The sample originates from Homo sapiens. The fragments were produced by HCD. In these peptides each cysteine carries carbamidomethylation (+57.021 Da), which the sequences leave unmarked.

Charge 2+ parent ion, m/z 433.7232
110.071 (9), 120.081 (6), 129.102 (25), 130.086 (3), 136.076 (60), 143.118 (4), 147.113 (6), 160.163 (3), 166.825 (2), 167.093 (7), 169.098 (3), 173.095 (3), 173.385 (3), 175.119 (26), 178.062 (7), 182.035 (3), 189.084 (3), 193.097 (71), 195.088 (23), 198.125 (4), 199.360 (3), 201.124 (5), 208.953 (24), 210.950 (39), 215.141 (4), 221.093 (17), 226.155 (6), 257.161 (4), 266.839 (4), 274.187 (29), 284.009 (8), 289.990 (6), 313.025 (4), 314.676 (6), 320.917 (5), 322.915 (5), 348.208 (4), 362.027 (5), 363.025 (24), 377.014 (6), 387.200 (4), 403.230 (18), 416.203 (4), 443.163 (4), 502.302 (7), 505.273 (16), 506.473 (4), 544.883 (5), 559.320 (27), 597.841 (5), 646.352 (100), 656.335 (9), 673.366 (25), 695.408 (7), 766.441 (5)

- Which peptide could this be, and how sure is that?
  GYSGVEVR
Confidence: 99%

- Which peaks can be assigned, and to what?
  imm(Y) 136.076, y1 175.119, a2 193.097, b2 221.093, y2-17 257.161, y2 274.187, y6-18^2 314.676, y3 403.230, y4 502.302, y5 559.320, y6 646.352

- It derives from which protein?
  Small ribosomal subunit protein uS3 (RPS3, P23396), residues 33 to 40.